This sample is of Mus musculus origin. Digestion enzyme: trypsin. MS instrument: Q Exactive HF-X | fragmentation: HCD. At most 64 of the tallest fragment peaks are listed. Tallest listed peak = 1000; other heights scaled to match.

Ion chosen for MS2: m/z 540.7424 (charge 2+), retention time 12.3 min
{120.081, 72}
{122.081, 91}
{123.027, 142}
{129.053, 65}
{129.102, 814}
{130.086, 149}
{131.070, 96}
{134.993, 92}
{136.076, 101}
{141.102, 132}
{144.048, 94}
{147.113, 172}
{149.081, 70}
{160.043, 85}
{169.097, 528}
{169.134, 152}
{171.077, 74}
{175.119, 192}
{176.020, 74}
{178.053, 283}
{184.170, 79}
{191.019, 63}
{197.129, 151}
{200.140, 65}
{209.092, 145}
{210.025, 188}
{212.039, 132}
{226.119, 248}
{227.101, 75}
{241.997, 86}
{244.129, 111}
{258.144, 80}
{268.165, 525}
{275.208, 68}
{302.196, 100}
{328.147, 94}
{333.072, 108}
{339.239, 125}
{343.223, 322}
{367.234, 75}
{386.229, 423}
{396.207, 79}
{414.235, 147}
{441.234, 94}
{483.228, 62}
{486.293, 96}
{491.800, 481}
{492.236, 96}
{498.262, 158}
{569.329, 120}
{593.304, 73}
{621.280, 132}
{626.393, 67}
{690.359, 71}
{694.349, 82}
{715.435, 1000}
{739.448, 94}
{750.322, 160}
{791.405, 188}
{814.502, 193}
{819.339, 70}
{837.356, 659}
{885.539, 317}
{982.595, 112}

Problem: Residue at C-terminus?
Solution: Arginine [R].

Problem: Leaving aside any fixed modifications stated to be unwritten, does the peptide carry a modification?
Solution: Modifications to report: none.

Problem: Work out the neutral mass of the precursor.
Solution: The neutral mass is 1079.470 Da, from (m/z − 1.00728) × 2.

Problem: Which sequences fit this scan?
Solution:
* DKSEEWMR (confidence 99%)

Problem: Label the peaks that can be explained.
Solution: 175.119 = y1 +R, 492.236 = y3 +WM, 621.280 = y4 +E, 750.322 = y5 +E, 837.356 = y6 +S, 483.228 = y7++ +K, 244.129 = b2 +DK, 819.339 = y6-H2O, 226.119 = b2-H2O, 227.101 = b2-NH3